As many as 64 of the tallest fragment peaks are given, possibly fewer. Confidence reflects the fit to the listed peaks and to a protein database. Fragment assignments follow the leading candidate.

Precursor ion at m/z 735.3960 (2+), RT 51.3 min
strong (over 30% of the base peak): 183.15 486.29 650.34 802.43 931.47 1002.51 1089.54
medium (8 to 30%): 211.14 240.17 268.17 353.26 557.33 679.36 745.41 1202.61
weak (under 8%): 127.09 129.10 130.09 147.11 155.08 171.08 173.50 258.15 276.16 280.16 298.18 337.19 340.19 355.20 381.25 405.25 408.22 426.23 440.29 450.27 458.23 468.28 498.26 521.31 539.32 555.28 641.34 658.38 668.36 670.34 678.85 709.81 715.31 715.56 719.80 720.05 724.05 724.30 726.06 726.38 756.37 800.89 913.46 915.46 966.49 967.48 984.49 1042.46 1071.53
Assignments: y(1) +K (147.11), y(2) +E (276.16), y(4) +PL (486.29), y(5) +A (557.33), y(6) +T (658.38), y(7) +S (745.41), y(8) +G (802.43), y(9) +E (931.47), y(10) +A (1002.51), y(11) +S (1089.54), y(12) +I (1202.61), y(13)^2+ +P (650.34), y(14)^2+ +G (678.85), b(3) +LGP (268.17), b(4) +I (381.25), b(5) +S (468.28), b(6) +A (539.32), b(7) +E (668.36), b(10) +GST (913.46), b(11) +A (984.49), y(1)-18 (129.10), y(1)-17 (130.09), y(2)-18 (258.15), y(11)-18 (1071.53), y(14)-17^2+ (670.34), b(5)-18 (450.27), b(6)-18 (521.31), b(11)-18 (966.49), a(3) (240.17), a(4) (353.26), a(5) (440.29), precursor-18^2+ (726.38), internal GP-28 (127.09), internal GP (155.08), internal PI-28 (183.15), internal PI (211.14), internal PIS-18 (280.16), internal PIS (298.18), internal PLE (340.19), internal GPIS (355.20), internal PISAE (498.26), internal PISAEG (555.28), y(14)^2+ isotope (679.36)
Top hit: LGPISAEGSTAPLEK [99%]
Share of listed intensity explained: 86%
Bond coverage: 13 of 14
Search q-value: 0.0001
Neutral mass: 1468.777 Da

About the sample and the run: The sample comes from Sus scrofa. Cleaved with trypsin. Recorded on Orbitrap Fusion.